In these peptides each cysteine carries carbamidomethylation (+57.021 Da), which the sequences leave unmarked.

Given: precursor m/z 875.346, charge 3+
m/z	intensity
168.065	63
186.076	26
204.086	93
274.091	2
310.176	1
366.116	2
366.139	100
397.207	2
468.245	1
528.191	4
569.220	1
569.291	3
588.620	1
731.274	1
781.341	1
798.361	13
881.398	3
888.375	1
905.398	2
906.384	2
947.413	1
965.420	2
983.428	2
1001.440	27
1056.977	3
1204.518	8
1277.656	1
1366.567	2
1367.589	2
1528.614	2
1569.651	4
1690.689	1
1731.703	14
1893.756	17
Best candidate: N[+1825.6610]DTASYK
Reliability: fairly confident
Elemental formula: C103H166N14O64
Calculated mass: 2623.0165 Da
Backbone bonds with an ion: 4 of 6
Observed mass: 2623.016 Da
Labelled peaks: {"oxonium HexNAc-2H2O": 168.07, "oxonium HexNAc-H2O": 186.08, "oxonium HexNAc": 204.09, "y2": 310.18, "oxonium HexHexNAc": 366.14, "y3": 397.21, "y4": 468.25, "oxonium Hex2HexNAc": 528.19, "y5": 569.29, "Y0": 798.36, "Y1": 1001.44, "Y2": 1204.52, "Y3": 1366.57, "Y4": 1528.61, "Y5": 1690.69}

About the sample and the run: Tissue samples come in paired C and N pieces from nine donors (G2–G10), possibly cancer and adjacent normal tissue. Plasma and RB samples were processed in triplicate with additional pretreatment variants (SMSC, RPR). Peptides were produced with trypsin as the protease. The spectra were recorded with HCD fragmentation.